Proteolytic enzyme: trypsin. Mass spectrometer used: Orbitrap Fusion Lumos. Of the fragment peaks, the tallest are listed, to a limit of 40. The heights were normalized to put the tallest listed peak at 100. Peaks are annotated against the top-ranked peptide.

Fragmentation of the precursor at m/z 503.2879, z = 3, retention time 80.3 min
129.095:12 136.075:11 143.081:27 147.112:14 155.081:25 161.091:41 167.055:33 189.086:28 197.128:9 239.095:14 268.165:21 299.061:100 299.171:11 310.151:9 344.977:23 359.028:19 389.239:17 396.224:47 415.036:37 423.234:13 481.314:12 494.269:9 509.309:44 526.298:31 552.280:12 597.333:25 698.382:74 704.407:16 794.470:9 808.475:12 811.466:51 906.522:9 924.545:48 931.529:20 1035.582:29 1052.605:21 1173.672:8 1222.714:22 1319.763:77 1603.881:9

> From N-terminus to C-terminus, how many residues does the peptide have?
Number of residues: 14.

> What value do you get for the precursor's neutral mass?
Neutral mass: 1506.842 Da; formula: (m/z − 1.00728) × 3.

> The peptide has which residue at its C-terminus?
Lysine, i.e. K.

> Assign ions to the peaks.
y1: 147.112
y3: 389.239
y4: 526.298
y5: 597.333
y5++: 299.171
y6: 698.382
y7: 811.466
y8: 924.545
y9: 1052.605
y11: 1222.714
y12: 1319.763
b2: 189.086
y9-NH3: 1035.582
a2: 161.091
PG internal: 155.081
PGL internal: 268.165
TAH internal: 310.151
PGLQ internal: 396.224
LTAH internal: 423.234
PGLQL internal: 509.309

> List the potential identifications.
STPGLQLLTAHLEK - very high, 99%

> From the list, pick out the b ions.
b2.

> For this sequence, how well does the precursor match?
The error is +0.8 ppm relative to the theoretical m/z of 503.2875.

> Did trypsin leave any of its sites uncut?
No.

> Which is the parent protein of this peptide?
Alpha-carbonic anhydrase domain-containing protein (g.35650, A0A1B6EKI2, Cuerna arida), residues 160 to 173; it is shared, with other genes numbering 1.